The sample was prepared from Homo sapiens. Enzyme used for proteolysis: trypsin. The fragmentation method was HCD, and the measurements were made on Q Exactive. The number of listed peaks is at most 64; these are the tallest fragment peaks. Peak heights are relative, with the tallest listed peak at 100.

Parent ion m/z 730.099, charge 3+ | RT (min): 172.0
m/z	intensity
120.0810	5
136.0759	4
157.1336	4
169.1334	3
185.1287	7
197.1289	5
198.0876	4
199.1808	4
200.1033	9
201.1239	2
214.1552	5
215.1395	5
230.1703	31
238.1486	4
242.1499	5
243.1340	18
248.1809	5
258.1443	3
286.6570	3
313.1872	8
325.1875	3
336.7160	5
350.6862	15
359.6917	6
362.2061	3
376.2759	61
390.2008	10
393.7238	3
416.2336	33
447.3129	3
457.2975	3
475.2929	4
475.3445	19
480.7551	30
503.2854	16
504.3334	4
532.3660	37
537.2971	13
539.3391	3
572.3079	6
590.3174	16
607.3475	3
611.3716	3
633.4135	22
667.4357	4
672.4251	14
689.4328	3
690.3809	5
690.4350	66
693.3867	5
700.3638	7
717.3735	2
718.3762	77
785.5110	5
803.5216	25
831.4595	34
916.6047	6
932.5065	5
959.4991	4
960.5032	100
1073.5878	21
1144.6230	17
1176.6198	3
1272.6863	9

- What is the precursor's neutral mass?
  First m/z − 1.00728, then × 3: 2187.275 Da.

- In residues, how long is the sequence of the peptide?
  The peptide is 16 residues long.

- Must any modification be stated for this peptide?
  Yes; a TMT 6/10/11-plex tag on the N-terminus, carbamidomethylation on C1 and a TMT 6/10/11-plex tag on K16.

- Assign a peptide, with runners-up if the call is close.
  1. (+229.16)-C(+57.02)ISQLELAQLIGTGVK(+229.16)	very strong, 99%

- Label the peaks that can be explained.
  960.5032,b6
718.3762,b4
690.4350,y5
376.2759,y1
532.3660,y3
831.4595,b5
230.1703,whole tag
803.5216,y6
633.4135,y4
1073.5878,b7
475.3445,y2
243.1340,int(LE)
1144.6230,b8
503.2854,b2
590.3174,b3
672.4251,y5-H2O
390.2008,b1
200.1033,int(AQ)
1272.6863,b9
313.1872,int(LAQ)
700.3638,b4-H2O
185.1287,int(LA)
916.6047,y7
572.3079,b3-H2O
785.5110,y6-H2O
690.3809,a4
242.1499,int(QL)
932.5065,a6
214.1552,int(QL-CO)
336.7160,y5-H2O^2
215.1395,int(LE-CO)
475.2929,a2
157.1336,int(LA-CO)
362.2061,a1
258.1443,int(TGV)
201.1239,int(IS)

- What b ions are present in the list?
  b1, b2, b3, b4, b5, b6, b7, b8 and b9.

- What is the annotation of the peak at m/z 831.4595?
  m/z 831.4595 corresponds to b5, i.e. the first 5 residues (CISQL), charge 1+.

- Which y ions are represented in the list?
  y1, y2, y3, y4, y5, y6 and y7.

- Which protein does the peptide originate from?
  Brefeldin A-inhibited guanine nucleotide-exchange protein 1 (ARFGEF1, Q9Y6D6), residues 1050 to 1065; it is shared, with other genes numbering 1.